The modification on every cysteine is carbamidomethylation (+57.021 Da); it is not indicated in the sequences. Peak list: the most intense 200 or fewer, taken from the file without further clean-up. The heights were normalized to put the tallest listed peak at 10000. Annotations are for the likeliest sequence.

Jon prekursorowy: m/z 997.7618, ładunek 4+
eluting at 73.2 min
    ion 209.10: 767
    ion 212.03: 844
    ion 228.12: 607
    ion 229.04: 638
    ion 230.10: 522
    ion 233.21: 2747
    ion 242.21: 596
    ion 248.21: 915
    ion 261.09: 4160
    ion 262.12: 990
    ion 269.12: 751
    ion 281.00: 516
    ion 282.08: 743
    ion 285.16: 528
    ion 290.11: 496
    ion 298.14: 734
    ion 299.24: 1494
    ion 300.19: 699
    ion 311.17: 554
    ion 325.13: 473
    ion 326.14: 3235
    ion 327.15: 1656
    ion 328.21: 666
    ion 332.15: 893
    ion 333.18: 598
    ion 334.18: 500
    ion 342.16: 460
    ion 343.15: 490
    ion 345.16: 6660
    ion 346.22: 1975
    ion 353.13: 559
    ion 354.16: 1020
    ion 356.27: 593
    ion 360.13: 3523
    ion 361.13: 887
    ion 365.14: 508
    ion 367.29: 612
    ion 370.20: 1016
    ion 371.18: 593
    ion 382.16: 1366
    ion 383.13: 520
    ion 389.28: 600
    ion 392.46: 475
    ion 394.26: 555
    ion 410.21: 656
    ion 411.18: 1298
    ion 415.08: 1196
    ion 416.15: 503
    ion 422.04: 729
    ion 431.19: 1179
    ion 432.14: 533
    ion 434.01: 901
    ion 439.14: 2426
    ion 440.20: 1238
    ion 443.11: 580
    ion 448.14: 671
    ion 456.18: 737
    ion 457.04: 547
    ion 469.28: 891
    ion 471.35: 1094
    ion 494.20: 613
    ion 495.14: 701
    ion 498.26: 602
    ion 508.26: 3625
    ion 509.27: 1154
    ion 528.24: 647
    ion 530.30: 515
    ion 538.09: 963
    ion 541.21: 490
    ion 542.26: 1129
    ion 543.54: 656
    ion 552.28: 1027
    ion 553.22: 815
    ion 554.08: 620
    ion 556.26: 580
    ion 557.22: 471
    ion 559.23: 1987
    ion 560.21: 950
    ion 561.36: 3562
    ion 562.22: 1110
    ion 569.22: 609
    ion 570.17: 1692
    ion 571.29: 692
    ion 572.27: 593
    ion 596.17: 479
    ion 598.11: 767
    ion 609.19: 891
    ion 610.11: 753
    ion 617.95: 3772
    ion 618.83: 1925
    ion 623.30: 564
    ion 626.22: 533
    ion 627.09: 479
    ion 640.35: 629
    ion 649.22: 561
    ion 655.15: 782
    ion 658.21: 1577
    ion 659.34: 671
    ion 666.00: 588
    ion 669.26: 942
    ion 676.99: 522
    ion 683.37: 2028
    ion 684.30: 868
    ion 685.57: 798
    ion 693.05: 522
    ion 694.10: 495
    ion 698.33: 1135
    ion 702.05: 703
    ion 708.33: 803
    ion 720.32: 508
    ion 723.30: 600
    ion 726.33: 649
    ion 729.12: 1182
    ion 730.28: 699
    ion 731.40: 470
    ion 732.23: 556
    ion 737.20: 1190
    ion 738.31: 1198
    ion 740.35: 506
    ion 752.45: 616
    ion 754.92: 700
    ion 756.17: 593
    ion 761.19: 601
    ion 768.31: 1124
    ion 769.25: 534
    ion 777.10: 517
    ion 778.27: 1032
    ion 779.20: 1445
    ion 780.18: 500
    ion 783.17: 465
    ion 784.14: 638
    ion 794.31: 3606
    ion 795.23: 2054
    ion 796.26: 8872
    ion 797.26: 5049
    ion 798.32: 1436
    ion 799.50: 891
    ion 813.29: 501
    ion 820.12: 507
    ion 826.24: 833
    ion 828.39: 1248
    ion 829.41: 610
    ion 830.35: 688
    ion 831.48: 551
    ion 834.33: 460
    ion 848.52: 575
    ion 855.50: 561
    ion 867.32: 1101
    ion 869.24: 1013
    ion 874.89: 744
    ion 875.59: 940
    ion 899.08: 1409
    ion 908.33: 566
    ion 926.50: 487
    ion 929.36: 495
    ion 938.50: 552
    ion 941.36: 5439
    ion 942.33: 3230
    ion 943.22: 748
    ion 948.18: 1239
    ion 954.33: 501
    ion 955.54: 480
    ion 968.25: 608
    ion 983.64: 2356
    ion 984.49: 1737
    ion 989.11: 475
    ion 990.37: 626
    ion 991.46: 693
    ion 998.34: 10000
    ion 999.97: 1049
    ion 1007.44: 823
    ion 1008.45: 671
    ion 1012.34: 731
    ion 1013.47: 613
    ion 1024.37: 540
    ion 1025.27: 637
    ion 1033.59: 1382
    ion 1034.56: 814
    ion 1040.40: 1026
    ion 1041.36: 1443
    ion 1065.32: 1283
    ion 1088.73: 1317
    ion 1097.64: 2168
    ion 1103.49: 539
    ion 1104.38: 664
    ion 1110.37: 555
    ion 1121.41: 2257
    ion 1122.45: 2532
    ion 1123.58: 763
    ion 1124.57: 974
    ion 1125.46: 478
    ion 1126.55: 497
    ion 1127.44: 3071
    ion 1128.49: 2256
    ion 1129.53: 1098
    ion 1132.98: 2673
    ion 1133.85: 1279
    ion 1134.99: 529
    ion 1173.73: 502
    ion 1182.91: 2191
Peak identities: 248.21 (y2 +TK) | 345.16 (y3 +P) | 508.26 (y4 +Y) | 623.30 (y5 +D) | 737.20 (y6 +N) | 794.31 (y7 +G) | 941.36 (y8 +F) | 1040.40 (y9 +V) | 1127.44 (y10 +S) | 983.64 (y18^2) | 1132.98 (y21^2 +AQV) | 415.08 (b4) | 626.22 (b6 +PN) | 796.26 (b8 +GI) | 1007.44 (b10 +PN) | 1121.41 (b11 +N) | 561.36 (b11^2) | 282.08 (b3-H2O) | 494.20 (b5-H2O) | 609.19 (b6-NH3) | 778.27 (b8-H2O) | 1103.49 (b11-H2O) | 509.27 (y4+i) | 795.23 (y7+i) | 797.26 (b8+i) | 942.33 (y8+i) | 1008.45 (b10+i) | 1128.49 (y10+i)
Possible identities:
1) IGEDPNGIPNNLMPYVAQVAVGKLEQLSVFGNDYPTK | 90%
Modifications: none | Molecular formula: C179H279N45O56S | Precursor mass error: +2.3 ppm | Explained intensity: 29% | Bonds covered: 16 of 36 | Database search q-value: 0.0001 | Source protein: UDP-glucose 4-epimerase (galE, P55180) | Protein positions: 188-224 | Organism: Bacillus subtilis | Observed mass: 3987.018 Da

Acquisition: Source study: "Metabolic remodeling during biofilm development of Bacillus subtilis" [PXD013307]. Organism: Bacillus subtilis subsp. subtilis NCIB 3610 = ATCC 6051 = DSM 10. The sample: strain: NCIB 3610; material: pellicle biofilm cells; time: 28 h. Enzymatic digestion was performed using trypsin. For these spectra the fragmentation method was HCD. The fragment scans are low resolution (about ±0.5 m/z).